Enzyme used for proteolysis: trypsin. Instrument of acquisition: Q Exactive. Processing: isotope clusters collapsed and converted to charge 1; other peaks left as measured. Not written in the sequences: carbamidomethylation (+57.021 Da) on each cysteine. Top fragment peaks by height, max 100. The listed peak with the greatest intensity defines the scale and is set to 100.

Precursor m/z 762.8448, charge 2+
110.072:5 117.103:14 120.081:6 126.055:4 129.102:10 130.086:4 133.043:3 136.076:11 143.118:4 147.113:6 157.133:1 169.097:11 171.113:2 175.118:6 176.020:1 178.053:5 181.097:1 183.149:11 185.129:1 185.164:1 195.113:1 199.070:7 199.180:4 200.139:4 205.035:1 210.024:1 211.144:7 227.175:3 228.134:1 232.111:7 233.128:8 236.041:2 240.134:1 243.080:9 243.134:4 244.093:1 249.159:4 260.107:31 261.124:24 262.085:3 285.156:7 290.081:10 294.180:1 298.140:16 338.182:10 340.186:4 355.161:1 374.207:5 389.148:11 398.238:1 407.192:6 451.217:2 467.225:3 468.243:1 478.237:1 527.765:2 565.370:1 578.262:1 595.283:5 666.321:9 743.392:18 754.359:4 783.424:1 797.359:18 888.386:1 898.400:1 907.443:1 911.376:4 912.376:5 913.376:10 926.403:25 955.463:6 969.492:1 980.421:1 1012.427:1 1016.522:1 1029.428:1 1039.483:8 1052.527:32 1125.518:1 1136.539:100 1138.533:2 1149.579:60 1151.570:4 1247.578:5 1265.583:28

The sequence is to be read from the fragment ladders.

The precursor has m/z 762.8448 and charge 2+, which gives a neutral mass of 1523.675 Da.

y series, C-terminal residue first, counted from water plus a proton (19.018):
y1 175.118: +156.100 = R
y2 338.182: +163.064 = Y
y3 467.225: +129.043 = E
y4 595.283: +128.058 = Q
y5 666.321: +71.038 = A
y6 797.359: +131.038 = M
y7 926.403: +129.044 = E
y8 1039.483: +113.080 = L/I
y9 1136.539: +97.056 = P
y10 1265.583: +129.044 = E
From the last y ion to the intact peptide (MH+): 259.10 = possibly C(+57.02) + V, or M + Q (order not shown)

The b series is read from the N-terminus and starts from a proton (1.007):
b2 260.107: +259.100 = possibly C(+57.02) + V, or M + Q (order not shown)
b3 389.148: +129.041 = E

Putting the steps together: [259.100 Da]EPLEMAQEYR. This is not a full sequence. Read L as L or I.

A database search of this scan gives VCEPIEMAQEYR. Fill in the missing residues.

The gap of 259.100 is VC(+57.02), calculated 259.099.
Calculated mass 1523.675 Da; observed 1523.675 Da.

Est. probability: 99%
Peak assignments:
y1: 175.118
y2: 338.182
y3: 467.225
y4: 595.283
y5: 666.321
y6: 797.359
y7: 926.403
y8: 1039.483
y9: 1136.539
y10: 1265.583
b2: 260.107
b3: 389.148
y4-NH3: 578.262
y10-H2O: 1247.578
a2: 232.111
internal PI-CO: 183.149
internal PI: 211.144
internal IE: 243.134
internal CE-CO: 262.085
internal CE: 290.081
internal EPI: 340.186
C(cam) immonium: 133.043
Y immonium: 136.076